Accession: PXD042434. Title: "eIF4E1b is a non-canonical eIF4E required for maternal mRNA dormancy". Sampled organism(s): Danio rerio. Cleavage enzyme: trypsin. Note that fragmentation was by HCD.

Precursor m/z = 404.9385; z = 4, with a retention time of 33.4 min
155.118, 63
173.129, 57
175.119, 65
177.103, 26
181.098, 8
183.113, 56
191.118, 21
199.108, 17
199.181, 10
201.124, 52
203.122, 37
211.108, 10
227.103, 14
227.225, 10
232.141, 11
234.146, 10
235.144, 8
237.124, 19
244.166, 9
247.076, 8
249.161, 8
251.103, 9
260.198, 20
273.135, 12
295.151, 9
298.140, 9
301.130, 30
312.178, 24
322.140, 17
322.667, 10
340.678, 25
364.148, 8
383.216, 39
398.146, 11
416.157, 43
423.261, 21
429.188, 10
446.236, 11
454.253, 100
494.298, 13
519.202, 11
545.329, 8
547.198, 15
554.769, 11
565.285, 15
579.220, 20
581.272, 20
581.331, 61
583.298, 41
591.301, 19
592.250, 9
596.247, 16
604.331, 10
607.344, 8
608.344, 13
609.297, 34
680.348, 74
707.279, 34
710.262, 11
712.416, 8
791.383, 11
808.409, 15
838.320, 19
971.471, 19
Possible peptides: {"VMDYHYQPEAAHR": 0.99}
Modified residues: none | Chemical formula: C71H101N21O21S | Calculated monoisotopic mass: 1615.7202 Da | Intensity explained: 41% | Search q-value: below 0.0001 | Organism: Danio rerio | Residues whose order the peaks leave open: V1-Y4
Interpreted peaks: 175.119 = y1; 312.178 = y2; 383.216 = y3; 454.253 = y4; 583.298 = y5; 680.348 = y6; 340.678 = y6 2+; 808.409 = y7; 971.471 = y8; 554.769 = y9 2+; 295.151 = y2-NH3; 565.285 = y5-H2O; 791.383 = y7-NH3; 203.122 = a2; 298.140 = PEA internal; 416.157 = DYH internal; 429.188 = HYQ internal; 547.198 = MDYH internal; 579.220 = DYHY internal; 592.250 = YHYQ internal